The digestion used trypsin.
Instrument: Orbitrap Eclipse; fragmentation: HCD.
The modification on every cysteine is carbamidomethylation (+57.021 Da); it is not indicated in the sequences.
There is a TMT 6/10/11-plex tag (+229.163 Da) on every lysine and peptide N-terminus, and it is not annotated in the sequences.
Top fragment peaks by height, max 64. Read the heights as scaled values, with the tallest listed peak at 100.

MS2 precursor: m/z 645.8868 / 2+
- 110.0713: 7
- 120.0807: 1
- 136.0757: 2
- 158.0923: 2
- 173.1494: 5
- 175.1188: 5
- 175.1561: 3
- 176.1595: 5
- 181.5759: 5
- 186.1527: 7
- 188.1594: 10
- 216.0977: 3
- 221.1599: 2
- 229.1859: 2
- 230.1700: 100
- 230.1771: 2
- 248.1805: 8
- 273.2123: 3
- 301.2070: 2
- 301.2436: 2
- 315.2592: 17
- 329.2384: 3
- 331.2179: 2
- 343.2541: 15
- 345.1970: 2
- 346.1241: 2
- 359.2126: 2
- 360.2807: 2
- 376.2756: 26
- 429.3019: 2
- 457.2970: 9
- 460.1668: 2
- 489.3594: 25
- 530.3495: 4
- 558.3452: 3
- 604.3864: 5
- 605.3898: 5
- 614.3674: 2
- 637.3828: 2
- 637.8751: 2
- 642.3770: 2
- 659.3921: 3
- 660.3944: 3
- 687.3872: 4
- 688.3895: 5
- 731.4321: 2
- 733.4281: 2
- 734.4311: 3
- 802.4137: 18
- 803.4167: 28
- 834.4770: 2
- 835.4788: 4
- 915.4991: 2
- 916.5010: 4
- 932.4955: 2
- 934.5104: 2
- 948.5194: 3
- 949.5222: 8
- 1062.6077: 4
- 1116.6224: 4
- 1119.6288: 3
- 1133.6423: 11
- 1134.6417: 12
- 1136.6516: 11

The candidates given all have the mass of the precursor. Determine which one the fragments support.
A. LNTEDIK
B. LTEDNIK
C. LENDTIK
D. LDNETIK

Answer: A (LNTEDIK).

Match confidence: 99%
What each peak is: 230.1700 = tag ion | 315.2592 = a1 | 343.2541 = b1 | 346.1241 = internal TED | 376.2756 = y1 | 429.3019 = a2 | 457.2970 = b2 | 460.1668 = internal NTED | 489.3594 = y2 | 530.3495 = a3 | 558.3452 = b3 | 604.3864 = y3 | 659.3921 = a4 | 687.3872 = b4 | 733.4281 = y4 | 802.4137 = b5 | 834.4770 = y5 | 915.4991 = b6 | 948.5194 = y6